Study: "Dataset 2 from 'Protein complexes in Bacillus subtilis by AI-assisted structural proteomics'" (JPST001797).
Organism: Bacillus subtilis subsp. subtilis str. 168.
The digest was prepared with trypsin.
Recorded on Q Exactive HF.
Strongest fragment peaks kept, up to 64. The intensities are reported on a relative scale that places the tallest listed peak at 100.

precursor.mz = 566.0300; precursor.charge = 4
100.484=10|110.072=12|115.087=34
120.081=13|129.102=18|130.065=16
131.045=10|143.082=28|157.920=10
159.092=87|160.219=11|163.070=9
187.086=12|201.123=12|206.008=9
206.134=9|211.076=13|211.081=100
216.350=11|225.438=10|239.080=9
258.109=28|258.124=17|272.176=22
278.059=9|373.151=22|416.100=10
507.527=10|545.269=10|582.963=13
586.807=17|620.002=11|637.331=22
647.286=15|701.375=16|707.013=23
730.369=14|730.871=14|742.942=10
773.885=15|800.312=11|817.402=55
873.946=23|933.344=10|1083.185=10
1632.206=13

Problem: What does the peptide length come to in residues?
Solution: Peptide length = 19 residues.

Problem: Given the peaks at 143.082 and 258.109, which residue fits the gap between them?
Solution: A gap of 115.027 fits aspartate (D), residue mass 115.027.

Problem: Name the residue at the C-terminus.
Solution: Arginine, symbol R.

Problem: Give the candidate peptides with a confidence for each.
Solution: AADAWISSWTDDKLHELFR
Assignment confidence: 0.99
Runners-up: n/a

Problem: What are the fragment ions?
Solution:
* 110.072 = imm. H
* 115.087 = a2
* 120.081 = imm. F
* 143.082 = b2
* 159.092 = imm. W
* 201.123 = int. IS
* 258.109 = b3
* 258.124 = int. AW
* 373.151 = int. DAW
* 545.269 = y13(3+)
* 582.963 = y14(3+)
* 586.807 = y9(2+)
* 637.331 = y10(2+)
* 701.375 = y5
* 707.013 = y17(3+)
* 730.369 = y11(2+)
* 730.871 = y11(2+) 13C
* 773.885 = y12(2+)
* 817.402 = y13(2+)
* 873.946 = y14(2+)

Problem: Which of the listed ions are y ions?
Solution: y5, y9, y10, y11, y12, y13, y14 and y17.

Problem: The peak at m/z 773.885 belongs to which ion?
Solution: That peak, m/z 773.885, is y12(2+): the last 12 residues (SWTDDKLHELFR), charge 2+.

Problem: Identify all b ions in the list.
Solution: b2 and b3.

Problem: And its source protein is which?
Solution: UPF0754 membrane protein YheB (yheB, O07543), residues 121 to 139.